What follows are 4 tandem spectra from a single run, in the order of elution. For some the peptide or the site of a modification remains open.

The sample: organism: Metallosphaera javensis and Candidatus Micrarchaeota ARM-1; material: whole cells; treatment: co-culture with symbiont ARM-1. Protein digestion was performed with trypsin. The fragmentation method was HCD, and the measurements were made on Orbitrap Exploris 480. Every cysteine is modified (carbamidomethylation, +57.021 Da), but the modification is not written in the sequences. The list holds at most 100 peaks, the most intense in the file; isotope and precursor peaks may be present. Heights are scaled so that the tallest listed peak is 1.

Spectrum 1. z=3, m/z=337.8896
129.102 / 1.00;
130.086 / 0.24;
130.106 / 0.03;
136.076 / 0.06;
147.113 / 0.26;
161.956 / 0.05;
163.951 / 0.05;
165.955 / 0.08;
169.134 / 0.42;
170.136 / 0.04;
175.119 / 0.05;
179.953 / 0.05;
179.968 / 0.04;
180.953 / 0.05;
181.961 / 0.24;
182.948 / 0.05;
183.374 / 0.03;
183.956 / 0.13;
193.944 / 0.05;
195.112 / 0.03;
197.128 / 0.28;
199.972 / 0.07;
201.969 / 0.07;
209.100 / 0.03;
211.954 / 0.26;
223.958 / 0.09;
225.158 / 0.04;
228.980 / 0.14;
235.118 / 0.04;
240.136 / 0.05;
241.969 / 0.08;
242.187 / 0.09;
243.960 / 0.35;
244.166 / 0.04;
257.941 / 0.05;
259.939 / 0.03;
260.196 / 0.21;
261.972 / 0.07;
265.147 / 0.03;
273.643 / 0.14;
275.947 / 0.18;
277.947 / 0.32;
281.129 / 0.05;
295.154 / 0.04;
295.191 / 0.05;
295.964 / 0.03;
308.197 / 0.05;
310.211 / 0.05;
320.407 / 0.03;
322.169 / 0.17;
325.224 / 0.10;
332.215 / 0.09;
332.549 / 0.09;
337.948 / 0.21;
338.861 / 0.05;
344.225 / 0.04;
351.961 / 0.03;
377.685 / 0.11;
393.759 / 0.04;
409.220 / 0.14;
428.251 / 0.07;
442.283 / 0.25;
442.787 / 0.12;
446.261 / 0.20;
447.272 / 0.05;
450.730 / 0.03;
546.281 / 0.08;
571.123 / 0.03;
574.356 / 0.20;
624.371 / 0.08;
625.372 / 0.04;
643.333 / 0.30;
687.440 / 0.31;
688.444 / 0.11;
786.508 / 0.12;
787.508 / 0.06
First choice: unassigned

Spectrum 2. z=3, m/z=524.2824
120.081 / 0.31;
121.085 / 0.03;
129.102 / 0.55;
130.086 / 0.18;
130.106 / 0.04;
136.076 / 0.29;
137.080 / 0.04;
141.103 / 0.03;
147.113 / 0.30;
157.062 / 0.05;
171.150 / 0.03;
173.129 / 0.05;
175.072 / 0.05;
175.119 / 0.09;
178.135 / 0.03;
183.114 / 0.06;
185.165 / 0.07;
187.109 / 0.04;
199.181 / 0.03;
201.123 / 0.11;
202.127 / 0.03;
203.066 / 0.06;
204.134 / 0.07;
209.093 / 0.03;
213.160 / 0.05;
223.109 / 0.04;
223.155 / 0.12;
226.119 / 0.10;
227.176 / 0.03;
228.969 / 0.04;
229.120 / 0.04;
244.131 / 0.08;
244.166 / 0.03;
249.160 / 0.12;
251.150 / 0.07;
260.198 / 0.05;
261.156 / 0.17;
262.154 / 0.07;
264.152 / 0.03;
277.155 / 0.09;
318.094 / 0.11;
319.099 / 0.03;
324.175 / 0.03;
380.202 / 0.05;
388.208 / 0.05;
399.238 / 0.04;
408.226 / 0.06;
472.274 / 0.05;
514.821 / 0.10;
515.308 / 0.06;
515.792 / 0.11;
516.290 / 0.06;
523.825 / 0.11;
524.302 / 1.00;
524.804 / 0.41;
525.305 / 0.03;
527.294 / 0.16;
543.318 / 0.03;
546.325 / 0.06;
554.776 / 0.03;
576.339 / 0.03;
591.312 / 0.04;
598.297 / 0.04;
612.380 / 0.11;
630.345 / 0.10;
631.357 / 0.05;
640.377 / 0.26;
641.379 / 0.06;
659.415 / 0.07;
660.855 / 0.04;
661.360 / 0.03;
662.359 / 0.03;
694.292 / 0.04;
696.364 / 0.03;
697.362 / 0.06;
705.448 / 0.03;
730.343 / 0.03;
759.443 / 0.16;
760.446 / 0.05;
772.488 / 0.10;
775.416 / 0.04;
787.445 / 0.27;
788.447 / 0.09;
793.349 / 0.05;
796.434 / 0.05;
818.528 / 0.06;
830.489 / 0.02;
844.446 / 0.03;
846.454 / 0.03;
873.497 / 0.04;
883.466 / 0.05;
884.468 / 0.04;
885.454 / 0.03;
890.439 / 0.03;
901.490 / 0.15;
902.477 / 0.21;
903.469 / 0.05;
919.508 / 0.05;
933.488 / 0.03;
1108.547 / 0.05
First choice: HILVAFDGSENAK(me)R
Est. probability: 30%
Alternative assignments: HILVAFDGSE(me)NAKR (prob. 10%)
Peaks accounted for for the first candidate:
  120.081 F immonium
  121.085 F immonium+i
  175.119 y1
  223.155 a2
  251.150 b2
  388.208 y7²⁺
  554.776 y10²⁺
  631.357 y5
  660.855 y12²⁺
  661.360 y12²⁺+i
  775.416 y7
  796.434 b7
  890.439 y8
  1108.547 y10

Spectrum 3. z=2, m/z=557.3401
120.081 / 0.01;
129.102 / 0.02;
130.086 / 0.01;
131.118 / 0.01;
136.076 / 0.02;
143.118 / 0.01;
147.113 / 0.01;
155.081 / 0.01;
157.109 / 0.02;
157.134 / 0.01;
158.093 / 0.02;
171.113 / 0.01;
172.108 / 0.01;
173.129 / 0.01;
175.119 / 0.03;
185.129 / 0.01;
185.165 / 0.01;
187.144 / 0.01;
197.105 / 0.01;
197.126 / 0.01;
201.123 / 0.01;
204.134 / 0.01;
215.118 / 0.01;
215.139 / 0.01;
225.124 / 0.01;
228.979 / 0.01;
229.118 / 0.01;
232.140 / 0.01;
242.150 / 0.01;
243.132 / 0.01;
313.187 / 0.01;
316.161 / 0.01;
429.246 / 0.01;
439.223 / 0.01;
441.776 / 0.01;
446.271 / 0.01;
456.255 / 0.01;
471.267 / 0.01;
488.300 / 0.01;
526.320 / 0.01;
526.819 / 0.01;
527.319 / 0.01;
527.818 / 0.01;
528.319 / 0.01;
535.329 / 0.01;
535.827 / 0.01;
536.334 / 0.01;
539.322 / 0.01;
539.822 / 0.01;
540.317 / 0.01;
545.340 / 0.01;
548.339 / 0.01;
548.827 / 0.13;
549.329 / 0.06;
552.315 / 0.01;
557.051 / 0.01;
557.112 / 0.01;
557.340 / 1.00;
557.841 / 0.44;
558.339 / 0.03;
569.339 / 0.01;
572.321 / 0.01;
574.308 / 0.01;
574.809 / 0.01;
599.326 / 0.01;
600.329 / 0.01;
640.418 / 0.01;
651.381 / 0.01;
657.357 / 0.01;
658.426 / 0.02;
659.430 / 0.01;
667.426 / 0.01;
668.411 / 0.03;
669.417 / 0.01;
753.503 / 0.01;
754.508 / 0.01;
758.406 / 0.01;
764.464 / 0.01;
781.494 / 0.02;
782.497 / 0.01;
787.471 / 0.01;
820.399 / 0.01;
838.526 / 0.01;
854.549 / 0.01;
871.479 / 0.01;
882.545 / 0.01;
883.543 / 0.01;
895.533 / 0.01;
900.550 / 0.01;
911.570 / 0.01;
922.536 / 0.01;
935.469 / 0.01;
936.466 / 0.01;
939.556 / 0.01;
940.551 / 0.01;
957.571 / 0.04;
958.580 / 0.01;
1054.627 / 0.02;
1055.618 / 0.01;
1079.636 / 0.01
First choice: RVAELVK(me)ER
Est. probability: 45%
Alternative assignments: RVAEVLK(me)ER (prob. 20%); RVAEVLKE(me)R (prob. 5%)
Peaks accounted for for the first candidate:
  143.118 internal VA-CO
  157.109 y1-H2O
  158.093 y1-NH3
  171.113 internal VA
  175.119 y1
  215.139 internal EL-CO
  225.124 internal EL-H2O
  243.132 internal EL
  429.246 y3-NH3
  446.271 y3
  456.255 b4
  545.340 y4
  548.339 precursor-H2O²⁺
  548.827 precursor-NH3²⁺
  549.329 precursor-NH3²⁺+i
  552.315 b5-NH3
  557.340 precursor²⁺
  557.841 precursor²⁺+i
  558.339 precursor²⁺+2i
  569.339 b5
  640.418 y5-H2O
  651.381 b6-NH3
  658.426 y5
  659.430 y5+i
  668.411 b6
  669.417 b6+i
  787.471 y6
  911.570 a8
  922.536 b8-NH3
  939.556 b8
  940.551 b8+i
  957.571 y8
  958.580 y8+i

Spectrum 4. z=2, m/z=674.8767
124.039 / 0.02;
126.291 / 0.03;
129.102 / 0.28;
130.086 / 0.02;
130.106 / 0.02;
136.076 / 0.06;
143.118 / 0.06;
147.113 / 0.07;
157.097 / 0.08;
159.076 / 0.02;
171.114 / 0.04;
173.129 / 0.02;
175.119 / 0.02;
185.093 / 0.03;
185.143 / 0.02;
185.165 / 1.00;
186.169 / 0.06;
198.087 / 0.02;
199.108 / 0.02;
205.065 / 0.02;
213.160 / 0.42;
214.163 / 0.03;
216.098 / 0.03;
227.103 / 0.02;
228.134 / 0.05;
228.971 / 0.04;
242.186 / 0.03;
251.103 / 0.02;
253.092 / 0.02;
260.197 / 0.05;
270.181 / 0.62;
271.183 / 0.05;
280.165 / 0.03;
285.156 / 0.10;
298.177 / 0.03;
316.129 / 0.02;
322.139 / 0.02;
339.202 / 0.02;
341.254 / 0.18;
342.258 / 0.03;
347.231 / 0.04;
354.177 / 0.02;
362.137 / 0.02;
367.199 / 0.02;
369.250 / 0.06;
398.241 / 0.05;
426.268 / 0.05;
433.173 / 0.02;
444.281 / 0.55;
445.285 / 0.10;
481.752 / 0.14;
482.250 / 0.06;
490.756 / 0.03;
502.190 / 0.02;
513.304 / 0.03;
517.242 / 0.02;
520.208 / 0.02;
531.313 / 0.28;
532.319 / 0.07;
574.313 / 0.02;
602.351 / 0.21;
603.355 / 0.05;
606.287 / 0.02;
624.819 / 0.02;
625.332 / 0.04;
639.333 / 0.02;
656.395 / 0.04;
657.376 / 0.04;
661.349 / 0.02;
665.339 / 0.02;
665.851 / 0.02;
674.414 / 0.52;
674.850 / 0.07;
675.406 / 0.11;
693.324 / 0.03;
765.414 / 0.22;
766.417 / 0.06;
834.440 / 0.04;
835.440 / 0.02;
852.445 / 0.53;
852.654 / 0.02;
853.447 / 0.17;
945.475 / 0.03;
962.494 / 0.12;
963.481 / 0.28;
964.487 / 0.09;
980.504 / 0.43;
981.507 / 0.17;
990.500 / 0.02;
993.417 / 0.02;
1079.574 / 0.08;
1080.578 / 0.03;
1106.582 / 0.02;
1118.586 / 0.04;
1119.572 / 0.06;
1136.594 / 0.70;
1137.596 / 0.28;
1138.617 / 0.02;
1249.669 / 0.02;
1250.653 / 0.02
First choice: unknown